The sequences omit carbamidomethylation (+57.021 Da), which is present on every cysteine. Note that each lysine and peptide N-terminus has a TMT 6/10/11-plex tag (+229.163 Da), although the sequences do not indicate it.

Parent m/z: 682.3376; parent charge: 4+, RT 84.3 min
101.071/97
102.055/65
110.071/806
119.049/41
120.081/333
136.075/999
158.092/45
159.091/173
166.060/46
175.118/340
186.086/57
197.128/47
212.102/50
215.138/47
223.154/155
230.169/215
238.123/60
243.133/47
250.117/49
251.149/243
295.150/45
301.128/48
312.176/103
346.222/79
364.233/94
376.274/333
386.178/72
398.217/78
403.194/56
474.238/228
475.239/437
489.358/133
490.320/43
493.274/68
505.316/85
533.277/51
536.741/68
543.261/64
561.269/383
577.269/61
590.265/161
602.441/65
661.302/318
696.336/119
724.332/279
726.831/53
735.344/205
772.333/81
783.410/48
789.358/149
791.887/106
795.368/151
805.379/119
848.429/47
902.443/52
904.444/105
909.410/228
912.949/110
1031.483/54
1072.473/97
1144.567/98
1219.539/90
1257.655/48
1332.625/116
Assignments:
  175.118 y1 +R
  312.176 y2 +H
  475.239 y3 +Y
  238.123 y3^2
  590.265 y4 +D
  661.302 y5 +A
  789.358 y6 +Q
  902.443 y7 +I
  1031.483 y8 +E
  1144.567 y9 +L
  1257.655 y10 +L
  474.238 b2 +ED
  561.269 b3 +S
  724.332 b4 +Y
  795.368 b5 +A
  909.410 b6 +N
  1072.473 b7 +Y
  1219.539 b8 +F
  1332.625 b9 +I
  735.344 b10^2 +H
  791.887 b11^2 +L
  848.429 b12^2 +L
  912.949 b13^2 +E
  158.092 y1-17
  295.150 y2-17
  772.333 y6-17
  386.178 y6-18^2
  543.261 b3-18
  726.831 b10-17^2
  904.444 b13-17^2
  533.277 a3
  696.336 a4
  186.086 int. AN
  215.138 int. LE-28
  223.154 int. IH-28
  243.133 int. LE
  251.149 int. IH
  301.128 int. YH
  364.233 int. IHL
  398.217 int. FIH
  493.274 int. HLLE
  101.071 Imm-Q
  102.055 Imm-E
  110.071 Imm-H
  120.081 Imm-F
  136.075 Imm-Y
  230.169 cleaved tag
Proposed peptide: EDSYANYFIHLLEIQADYHR, probability 99%
Elemental formula: C122[13C]4H181N30[15N]O37; Bonds covered: 18 of 19; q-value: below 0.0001; Observed mass: 2725.321 Da

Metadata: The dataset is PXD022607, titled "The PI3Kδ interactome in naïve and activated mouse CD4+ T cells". The specimen is from Mus musculus. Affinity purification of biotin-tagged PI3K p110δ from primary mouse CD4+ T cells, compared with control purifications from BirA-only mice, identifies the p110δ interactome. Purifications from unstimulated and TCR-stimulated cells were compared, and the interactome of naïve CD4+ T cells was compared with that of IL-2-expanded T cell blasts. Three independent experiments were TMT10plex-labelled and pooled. Experimental condition: material: CD4+ T cell blasts; extract: streptavidin affinity purification; mixed: p110δ-AviTag vs control pull-down, unstimulated vs TCR-stimulated. The protease here was trypsin. Run on Q Exactive Plus, fragmented with HCD.